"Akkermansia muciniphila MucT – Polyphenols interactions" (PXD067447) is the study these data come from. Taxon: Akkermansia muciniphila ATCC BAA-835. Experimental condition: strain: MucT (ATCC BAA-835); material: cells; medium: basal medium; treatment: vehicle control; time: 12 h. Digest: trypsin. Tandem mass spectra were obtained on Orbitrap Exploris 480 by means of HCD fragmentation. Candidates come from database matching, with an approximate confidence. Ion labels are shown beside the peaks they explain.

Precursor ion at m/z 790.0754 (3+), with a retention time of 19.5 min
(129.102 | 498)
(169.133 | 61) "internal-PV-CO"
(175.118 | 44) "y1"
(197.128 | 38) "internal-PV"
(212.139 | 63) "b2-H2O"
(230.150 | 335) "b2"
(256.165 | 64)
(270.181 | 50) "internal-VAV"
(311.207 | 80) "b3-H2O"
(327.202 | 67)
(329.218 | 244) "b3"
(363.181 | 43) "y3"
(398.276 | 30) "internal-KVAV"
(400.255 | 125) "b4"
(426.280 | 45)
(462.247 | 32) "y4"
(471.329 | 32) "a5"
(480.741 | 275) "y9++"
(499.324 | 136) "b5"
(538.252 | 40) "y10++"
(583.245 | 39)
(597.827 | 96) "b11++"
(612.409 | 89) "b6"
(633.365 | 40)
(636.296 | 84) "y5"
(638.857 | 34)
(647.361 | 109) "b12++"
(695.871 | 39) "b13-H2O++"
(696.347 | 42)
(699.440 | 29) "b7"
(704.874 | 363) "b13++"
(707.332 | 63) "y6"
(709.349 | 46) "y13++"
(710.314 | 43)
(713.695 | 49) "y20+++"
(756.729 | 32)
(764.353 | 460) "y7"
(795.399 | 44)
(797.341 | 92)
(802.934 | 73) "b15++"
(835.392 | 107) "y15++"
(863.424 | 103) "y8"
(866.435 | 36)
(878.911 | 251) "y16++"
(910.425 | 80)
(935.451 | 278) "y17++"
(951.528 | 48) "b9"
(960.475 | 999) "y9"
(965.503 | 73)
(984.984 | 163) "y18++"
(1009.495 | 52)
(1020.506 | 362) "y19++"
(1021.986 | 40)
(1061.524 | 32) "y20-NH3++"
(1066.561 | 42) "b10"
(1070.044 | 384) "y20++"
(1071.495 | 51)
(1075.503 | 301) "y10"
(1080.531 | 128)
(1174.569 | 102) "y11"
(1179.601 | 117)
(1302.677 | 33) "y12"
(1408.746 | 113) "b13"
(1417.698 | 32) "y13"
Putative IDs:
1. TKVAVISHDDKVDPVGAC(pam)VGMR: 90%
PTMs: propionamide on C18
Chemical formula: C100H170N30O32S2
Precursor error: +0.2 ppm
Taxon: Akkermansia muciniphila
Neutral mass: 2367.204 Da
Stretches of unproven order: T1-K2, H8-D9, G20-M21